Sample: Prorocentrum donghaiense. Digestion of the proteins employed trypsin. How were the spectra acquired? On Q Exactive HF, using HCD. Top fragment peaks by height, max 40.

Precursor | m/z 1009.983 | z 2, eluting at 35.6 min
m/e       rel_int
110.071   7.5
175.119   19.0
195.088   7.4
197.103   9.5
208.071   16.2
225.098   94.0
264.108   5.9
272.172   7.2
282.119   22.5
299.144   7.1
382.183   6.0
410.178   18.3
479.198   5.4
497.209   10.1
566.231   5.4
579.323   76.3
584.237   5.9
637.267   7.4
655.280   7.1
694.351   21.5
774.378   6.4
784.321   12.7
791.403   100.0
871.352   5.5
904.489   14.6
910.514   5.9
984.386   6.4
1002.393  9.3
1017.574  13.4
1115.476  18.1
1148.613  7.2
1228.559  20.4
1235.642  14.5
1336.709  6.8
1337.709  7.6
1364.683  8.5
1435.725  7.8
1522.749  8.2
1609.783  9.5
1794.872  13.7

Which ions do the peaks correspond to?
175.119 -> y1; 579.323 -> y5; 694.351 -> y6; 791.403 -> y7; 904.489 -> y8; 1017.574 -> y9; 1148.613 -> y10; 1235.642 -> y11; 1364.683 -> y12; 1435.725 -> y13; 1522.749 -> y14; 1609.783 -> y15; 1794.872 -> y17; 225.098 -> b2; 282.119 -> b3; 410.178 -> b4; 497.209 -> b5; 584.237 -> b6; 655.280 -> b7; 784.321 -> b8; 871.352 -> b9; 1002.393 -> b10; 1115.476 -> b11; 1228.559 -> b12; 774.378 -> y7-NH3; 264.108 -> b3-H2O; 479.198 -> b5-H2O; 566.231 -> b6-H2O; 637.267 -> b7-H2O; 984.386 -> b10-H2O; 197.103 -> a2; 382.183 -> a4; 195.088 -> int(HG); 110.071 -> imm H

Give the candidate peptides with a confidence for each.
* SHGQSSAESMLLPN(+0.98)GYALR (0.98)

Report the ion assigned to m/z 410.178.
m/z: 410.178 | Ion: b4 | Description: the first 4 residues (SHGQ), charge 1+